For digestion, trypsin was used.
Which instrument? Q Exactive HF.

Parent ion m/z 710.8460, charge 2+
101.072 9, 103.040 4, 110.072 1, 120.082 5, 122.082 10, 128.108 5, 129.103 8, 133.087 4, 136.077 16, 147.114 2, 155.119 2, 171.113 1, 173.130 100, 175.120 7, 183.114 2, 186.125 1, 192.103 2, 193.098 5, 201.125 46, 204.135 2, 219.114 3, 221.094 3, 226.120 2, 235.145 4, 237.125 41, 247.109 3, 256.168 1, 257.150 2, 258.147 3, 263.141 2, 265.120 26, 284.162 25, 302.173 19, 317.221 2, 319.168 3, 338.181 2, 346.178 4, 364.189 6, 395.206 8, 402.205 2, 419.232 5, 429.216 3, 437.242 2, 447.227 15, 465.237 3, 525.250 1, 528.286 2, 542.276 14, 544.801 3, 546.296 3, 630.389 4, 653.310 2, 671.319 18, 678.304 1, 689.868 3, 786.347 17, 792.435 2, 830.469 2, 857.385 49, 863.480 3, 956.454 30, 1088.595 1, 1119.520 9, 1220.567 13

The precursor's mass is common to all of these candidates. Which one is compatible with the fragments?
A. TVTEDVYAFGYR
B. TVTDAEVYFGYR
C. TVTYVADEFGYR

C. Matches (b and y ions) = 8 for A, 8 for B and 13 for C.

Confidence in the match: firm
Annotated peaks:
173.13,a(2)
857.39,y(7)
201.13,b(2)
237.13,int TY-CO
956.45,y(8)
265.12,int TY
284.16,b(3)-H2O
302.17,b(3)
671.32,y(5)
786.35,y(6)
136.08,immonium Y
447.23,b(4)-H2O
542.28,y(4)
1220.57,y(10)
1119.52,y(9)
395.21,y(3)
175.12,y(1)
364.19,int VTY
120.08,immonium F
193.10,int GY-CO
346.18,int VTY-H2O
235.15,int YV-CO
247.11,int TY-H2O
546.30,b(5)-H2O
465.24,b(4)
221.09,int GY
338.18,y(2)
263.14,int YV
653.31,y(5)-H2O
437.24,a(4)
183.11,b(2)-H2O
525.25,y(4)-NH3
171.11,int VA